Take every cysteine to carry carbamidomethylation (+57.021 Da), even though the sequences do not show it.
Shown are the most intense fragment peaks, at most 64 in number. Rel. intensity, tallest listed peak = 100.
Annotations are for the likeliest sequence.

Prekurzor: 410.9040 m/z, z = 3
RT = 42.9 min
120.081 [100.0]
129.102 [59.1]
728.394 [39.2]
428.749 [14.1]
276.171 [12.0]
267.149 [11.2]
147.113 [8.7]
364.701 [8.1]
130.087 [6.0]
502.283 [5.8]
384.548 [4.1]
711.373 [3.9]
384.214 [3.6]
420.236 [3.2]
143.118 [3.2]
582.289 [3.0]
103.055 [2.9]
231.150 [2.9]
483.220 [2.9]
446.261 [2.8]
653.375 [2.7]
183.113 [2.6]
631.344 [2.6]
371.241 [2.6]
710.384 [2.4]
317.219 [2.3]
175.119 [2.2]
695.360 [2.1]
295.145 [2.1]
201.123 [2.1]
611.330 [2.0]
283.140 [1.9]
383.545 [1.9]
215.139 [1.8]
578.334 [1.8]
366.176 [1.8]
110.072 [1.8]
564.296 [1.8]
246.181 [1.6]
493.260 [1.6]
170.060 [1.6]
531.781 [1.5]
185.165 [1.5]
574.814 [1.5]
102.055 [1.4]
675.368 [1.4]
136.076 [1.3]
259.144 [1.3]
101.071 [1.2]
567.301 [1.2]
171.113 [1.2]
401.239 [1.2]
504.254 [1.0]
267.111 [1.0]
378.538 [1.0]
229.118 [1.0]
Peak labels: y1 = 175.119, y3 = 371.241, y6 = 653.375, b5 = 578.334, a2 = 185.165, immonium Q = 101.071, immonium E = 102.055, immonium H = 110.072
Peptide candidates:
1) LVEHVPGQPVR - uncertain
Precursor neutral mass: 1229.690 Da

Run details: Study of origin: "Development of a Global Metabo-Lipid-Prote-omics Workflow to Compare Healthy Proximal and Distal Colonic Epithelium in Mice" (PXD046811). The sample comes from Mus musculus. Recorded for this sample: genotype: wild type; health: healthy. Digestion protease: trypsin. The instrument in this experiment was Q Exactive HF-X; ions were fragmented by HCD.